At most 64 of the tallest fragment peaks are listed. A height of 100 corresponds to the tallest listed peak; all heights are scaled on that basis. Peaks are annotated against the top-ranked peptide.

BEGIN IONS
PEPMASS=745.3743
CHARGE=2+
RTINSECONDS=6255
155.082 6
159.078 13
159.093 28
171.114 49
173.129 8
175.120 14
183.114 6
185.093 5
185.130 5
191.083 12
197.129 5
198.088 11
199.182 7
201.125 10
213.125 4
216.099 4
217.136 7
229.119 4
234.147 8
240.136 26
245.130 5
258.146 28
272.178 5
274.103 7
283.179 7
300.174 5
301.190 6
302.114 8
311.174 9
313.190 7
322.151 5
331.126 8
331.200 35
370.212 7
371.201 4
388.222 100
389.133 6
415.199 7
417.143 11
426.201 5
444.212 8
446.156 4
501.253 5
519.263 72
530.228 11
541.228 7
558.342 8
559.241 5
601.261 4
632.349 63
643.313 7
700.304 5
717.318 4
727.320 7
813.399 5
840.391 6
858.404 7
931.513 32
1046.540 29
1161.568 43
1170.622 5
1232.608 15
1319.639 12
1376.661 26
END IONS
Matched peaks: 234.147 [y2], 331.200 [y3], 388.222 [y4], 519.263 [y5], 632.349 [y6], 931.513 [y8], 1046.540 [y9], 1161.568 [y10], 1232.608 [y11], 1319.639 [y12], 1376.661 [y13], 171.114 [b2], 258.146 [b3], 444.212 [b5], 559.241 [b6], 858.404 [b8], 313.190 [y3-H2O], 370.212 [y4-H2O], 501.253 [y5-H2O], 240.136 [b3-H2O], 311.174 [b4-H2O], 426.201 [b5-H2O], 541.228 [b6-H2O], 840.391 [b8-H2O], 155.082 [int(GP)], 159.078 [int(SA)], 185.093 [int(PS)], 198.088 [int(GSA-H2O)], 216.099 [int(GSA)], 272.178 [int(WL-CO)], 274.103 [int(SAD)], 300.174 [int(WL)], 302.114 [int(DW)], 331.126 [int(GSAD)], 389.133 [int(SADD)], 415.199 [int(DWL)], 417.143 [int(DDW)], 530.228 [int(DDWL)], 159.093 [W immonium]
Proposed sequence: LGSADDWLLMGPSK
Conf.: confident, 99%
Runners-up: n/a
Theoretical neutral mass: 1488.7283 Da; Precursor error: +3.9 ppm; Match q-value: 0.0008; Protein: Egg-specific protein (693022, Q17219); Position in protein: 243-256; Species: Bombyx mori; Neutral mass: 1488.734 Da; Specificity: one end was not made by the enzyme; Order not shown by the fragments: W7-L8, S13-K14

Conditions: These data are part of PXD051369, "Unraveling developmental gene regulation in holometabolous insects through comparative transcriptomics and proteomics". Source organism: Bombyx mori. Experimental condition: material: whole animal; time: egg, freshly laid (white); stage: egg. Digested with trypsin. Measured on Orbitrap Exploris 480 (HCD).